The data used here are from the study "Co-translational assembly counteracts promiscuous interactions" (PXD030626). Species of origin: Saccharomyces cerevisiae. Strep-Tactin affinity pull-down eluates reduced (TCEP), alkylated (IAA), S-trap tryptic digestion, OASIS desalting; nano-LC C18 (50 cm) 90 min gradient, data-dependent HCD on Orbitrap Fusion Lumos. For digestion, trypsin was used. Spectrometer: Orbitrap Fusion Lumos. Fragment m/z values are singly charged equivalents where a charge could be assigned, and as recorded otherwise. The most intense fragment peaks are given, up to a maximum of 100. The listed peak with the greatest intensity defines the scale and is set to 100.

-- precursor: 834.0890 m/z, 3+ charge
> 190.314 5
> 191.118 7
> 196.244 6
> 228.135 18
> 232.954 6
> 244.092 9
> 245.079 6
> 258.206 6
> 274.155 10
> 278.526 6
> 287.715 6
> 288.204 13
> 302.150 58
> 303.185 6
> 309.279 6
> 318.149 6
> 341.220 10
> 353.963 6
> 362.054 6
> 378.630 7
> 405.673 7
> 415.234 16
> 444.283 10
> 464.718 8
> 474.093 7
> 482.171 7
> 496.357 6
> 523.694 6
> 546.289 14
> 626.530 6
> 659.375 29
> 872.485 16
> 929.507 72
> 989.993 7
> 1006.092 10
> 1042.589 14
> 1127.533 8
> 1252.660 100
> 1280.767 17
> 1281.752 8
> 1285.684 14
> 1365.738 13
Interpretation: INIQSSLENSENELGNVIEELR
Confidence in the match: strong, 90%
Modified residues: none | Bond coverage: 9 of 21 | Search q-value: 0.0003 | Protein: Kinetochore protein NDC80 (NDC80, P40460) | Precursor neutral mass: 2499.245 Da | Order not fixed by the main ion series: I1-N2, Q4-E11, N12-E13, N16-V17, L21-R22
Identified fragments: 228.14 b(2), 288.20 y(2), 341.22 b(3), 546.29 y(4), 659.38 y(5), 872.49 y(7), 929.51 y(8), 1042.59 y(9), 1285.68 y(11)